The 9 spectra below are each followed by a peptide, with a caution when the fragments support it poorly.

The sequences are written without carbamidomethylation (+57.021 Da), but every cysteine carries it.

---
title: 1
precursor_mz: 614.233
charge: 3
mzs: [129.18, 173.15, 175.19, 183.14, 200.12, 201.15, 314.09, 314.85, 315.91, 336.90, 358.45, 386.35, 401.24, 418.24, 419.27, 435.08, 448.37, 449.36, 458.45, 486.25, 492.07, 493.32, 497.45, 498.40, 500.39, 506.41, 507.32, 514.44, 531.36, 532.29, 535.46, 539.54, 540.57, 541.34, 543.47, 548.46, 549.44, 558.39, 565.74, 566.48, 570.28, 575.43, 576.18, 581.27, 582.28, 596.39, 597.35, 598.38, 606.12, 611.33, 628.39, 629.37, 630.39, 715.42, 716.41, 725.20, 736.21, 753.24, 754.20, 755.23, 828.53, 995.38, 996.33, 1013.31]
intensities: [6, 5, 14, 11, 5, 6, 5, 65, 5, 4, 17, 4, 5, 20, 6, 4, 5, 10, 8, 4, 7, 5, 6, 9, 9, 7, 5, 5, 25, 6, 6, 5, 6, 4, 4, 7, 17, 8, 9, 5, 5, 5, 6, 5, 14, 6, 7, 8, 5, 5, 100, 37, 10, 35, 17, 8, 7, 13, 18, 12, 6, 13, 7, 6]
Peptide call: no peptide assigned

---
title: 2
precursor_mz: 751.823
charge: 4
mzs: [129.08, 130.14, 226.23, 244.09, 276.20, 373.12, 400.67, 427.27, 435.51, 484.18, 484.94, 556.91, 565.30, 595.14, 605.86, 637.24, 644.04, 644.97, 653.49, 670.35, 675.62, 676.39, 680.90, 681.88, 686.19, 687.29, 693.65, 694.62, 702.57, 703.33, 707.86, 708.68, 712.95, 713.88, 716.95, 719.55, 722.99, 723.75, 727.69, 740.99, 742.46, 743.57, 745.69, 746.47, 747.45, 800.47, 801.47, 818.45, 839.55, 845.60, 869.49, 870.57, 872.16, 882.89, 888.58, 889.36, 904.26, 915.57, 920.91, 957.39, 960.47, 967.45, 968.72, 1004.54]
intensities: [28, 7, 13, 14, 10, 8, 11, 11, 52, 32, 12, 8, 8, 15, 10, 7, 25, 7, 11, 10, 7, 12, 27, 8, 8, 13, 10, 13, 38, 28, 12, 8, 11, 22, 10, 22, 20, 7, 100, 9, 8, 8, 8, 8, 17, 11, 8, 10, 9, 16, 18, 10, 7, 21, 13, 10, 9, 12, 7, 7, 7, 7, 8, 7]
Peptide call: no reliable match

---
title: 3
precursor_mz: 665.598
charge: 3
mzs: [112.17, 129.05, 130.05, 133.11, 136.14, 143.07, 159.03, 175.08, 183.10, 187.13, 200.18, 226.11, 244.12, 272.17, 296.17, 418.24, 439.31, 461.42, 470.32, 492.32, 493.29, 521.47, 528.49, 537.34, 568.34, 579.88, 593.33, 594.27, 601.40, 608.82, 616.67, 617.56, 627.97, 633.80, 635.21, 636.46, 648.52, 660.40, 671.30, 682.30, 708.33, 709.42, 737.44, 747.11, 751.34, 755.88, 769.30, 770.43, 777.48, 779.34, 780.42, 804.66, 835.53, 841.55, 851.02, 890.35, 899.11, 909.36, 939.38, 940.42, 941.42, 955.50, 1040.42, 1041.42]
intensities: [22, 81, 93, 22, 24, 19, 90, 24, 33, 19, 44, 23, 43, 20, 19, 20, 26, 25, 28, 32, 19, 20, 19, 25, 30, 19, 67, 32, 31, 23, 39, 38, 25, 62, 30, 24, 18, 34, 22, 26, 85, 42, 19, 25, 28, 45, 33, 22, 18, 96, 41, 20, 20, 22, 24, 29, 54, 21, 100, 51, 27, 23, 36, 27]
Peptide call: KS(+79.97)PSSDSWTCADTSTER
Assignment confidence: about even
Runners-up: KSPS(+79.97)SDSWTCADTSTER, less likely; KSPSS(+79.97)DSWTCADTSTER, less likely
The site of the modification is ambiguous.
Annotated peaks for the leading candidate: 939.38 [y8], 779.34 [y7], 159.03 [immonium W], 708.33 [y6], 593.33 [y5], 940.42 [y8 M+1], 709.42 [y6 M+1], 780.42 [y7 M+1], 1040.42 [y9], 769.30 [b7], 492.32 [y4], 594.27 [y5 M+1], 751.34 [b7-H2O], 470.32 [y8^2], 1041.42 [y9 M+1], 682.30 [b6], 747.11 [b14-H3PO4^2], 175.08 [y1], 955.50 [b8], 608.82 [b10^2], 671.30 [b7-H3PO4], 841.55 [y15-H2O^2], 296.17 [b2]

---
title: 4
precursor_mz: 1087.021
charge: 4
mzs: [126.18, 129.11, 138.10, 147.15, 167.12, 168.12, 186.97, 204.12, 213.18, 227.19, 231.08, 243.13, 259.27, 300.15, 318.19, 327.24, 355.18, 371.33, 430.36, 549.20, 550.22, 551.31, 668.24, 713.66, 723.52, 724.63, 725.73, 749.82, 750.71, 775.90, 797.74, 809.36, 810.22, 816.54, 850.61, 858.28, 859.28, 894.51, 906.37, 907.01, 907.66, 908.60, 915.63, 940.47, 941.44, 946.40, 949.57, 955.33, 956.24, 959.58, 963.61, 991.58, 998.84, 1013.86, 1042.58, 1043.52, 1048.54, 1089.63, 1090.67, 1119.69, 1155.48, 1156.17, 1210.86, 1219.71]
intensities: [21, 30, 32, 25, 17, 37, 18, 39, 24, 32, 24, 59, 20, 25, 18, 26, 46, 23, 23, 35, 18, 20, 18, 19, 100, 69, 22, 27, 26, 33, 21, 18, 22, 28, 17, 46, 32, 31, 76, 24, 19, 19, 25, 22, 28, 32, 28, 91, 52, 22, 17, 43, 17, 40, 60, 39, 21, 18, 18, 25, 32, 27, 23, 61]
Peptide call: none found

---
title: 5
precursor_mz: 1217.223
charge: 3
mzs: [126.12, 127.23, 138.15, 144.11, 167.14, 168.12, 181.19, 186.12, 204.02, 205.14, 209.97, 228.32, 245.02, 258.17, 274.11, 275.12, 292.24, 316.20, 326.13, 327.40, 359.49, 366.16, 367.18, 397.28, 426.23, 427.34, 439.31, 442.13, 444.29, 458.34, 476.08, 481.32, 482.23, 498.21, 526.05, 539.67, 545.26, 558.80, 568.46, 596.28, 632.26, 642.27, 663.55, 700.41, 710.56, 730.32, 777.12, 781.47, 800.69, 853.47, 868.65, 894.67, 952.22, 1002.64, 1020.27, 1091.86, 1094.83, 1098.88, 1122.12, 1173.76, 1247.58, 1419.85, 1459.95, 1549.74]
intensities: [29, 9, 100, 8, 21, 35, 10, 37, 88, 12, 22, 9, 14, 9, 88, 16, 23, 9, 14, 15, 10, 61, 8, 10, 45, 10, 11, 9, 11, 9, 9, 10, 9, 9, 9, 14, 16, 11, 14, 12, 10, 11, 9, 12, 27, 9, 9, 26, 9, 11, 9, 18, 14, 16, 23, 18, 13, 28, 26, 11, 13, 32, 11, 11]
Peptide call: no peptide assigned

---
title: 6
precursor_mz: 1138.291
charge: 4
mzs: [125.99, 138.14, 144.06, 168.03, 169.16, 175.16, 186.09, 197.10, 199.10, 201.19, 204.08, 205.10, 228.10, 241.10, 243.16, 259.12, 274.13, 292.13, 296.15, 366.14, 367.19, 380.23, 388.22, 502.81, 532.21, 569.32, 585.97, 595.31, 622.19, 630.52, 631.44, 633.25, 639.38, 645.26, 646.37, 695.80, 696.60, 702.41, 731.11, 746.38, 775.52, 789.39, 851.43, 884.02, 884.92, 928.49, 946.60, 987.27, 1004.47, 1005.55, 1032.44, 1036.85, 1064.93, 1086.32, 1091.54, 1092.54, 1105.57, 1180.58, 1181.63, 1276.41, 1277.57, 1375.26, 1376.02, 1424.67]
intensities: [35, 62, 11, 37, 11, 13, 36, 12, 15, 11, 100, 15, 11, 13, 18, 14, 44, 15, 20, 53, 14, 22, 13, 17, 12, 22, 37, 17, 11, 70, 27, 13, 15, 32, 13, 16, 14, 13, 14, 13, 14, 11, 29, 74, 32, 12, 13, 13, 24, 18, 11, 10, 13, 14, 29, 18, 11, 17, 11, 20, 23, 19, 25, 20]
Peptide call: none found

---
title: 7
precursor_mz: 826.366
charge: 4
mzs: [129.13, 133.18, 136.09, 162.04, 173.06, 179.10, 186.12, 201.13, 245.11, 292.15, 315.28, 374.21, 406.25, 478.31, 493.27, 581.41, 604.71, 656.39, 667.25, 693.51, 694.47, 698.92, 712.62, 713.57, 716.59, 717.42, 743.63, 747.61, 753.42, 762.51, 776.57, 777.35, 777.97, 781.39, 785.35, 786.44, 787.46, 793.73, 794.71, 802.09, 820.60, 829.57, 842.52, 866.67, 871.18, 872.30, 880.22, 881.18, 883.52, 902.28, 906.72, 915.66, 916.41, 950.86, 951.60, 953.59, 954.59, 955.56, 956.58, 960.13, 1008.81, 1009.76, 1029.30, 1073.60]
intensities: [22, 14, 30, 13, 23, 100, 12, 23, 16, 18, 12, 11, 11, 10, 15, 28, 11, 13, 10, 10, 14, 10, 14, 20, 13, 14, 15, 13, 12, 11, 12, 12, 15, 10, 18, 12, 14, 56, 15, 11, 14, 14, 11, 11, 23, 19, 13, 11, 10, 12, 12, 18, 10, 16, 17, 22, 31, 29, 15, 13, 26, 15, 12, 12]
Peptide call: KKS(+79.97)PATPQAKPDGVTATAADEEEDEYSGGLC
Assignment confidence: about even
Runners-up: KKSPAT(+79.97)PQAKPDGVTATAADEEEDEYSGGLC, less likely
The site of the modification is ambiguous.
Annotated peaks for the leading candidate: 179.10 [y1], 793.73 [b15^2], 136.09 [immonium Y], 1008.81 [b20^2], 129.13 [b2^2], 915.66 [b18^2], 292.15 [y2], 785.35 [y7], 493.27 [y5], 743.63 [b14^2], 829.57 [b16^2], 820.60 [b8-H3PO4 or b16-H2O^2], 656.39 [y6], 880.22 [b17^2], 902.28 [b19-H3PO4^2], 1029.30 [y9], 866.67 [b18-H3PO4^2], 406.25 [y4], 693.51 [b6]

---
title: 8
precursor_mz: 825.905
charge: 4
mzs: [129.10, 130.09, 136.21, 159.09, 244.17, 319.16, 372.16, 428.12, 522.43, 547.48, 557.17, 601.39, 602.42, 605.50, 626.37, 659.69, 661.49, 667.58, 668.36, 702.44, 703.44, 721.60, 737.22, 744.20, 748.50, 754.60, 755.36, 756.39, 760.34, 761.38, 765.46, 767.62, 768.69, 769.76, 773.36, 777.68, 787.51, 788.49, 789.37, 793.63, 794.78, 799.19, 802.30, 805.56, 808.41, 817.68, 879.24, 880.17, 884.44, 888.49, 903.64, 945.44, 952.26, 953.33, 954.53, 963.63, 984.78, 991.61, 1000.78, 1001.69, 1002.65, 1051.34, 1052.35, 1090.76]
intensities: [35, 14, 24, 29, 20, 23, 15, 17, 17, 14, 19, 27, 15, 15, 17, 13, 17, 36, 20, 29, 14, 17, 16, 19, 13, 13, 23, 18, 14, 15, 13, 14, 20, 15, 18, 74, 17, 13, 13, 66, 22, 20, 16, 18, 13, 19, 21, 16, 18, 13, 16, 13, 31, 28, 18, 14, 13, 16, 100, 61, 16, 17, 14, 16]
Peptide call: no confident match

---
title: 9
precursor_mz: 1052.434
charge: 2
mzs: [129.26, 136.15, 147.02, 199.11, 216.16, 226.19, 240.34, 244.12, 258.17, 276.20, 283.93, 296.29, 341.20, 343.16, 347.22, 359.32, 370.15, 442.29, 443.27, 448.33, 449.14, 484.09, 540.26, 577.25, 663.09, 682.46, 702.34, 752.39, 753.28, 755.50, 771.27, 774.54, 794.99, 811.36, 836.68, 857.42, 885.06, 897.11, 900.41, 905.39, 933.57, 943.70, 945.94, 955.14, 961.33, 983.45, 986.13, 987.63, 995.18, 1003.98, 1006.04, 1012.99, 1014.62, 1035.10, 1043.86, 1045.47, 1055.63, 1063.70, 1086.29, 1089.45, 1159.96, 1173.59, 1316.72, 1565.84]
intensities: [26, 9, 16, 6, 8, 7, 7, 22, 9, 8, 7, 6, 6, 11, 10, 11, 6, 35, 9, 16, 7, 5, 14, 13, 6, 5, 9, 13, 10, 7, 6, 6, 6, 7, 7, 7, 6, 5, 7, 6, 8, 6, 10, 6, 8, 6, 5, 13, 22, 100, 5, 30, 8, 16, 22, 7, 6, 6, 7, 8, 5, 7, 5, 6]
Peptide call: TTRT(+79.97)PDTSTYCYETAEK
Assignment confidence: highly likely
Runners-up: TT(+79.97)RTPDTSTYCYETAEK, less likely
The site of the modification is ambiguous.
Annotated peaks for the leading candidate: 442.29 [b4-H3PO4], 129.26 [y1-H2O], 147.02 [y1], 448.33 [y4], 540.26 [b4], 752.39 [b6], 577.25 [y5], 359.32 [b3], 347.22 [y3], 443.27 [b4-H3PO4 M+1], 258.17 [y2-H2O], 136.15 [immonium Y], 276.20 [y2], 1045.47 [y8-H2O], 900.41 [y7], 755.50 [b7-H3PO4], 943.70 [b9-H3PO4], 341.20 [b3-H2O]

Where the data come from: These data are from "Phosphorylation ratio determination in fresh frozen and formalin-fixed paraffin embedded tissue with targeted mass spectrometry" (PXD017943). The sample was prepared from Homo sapiens. Tissue sections lysed in Rapigest (FFPE after xylene/ethanol deparaffinisation, 90°C), reduced, alkylated, trypsin digested, spiked with SIL peptides, C18 desalted and Fe-NTA enriched on AssayMAP Bravo; PRM on Orbitrap Fusion Lumos. Analysis was carried out on Orbitrap Fusion Lumos. Fragment masses are of low resolution, good to about 0.5 m/z.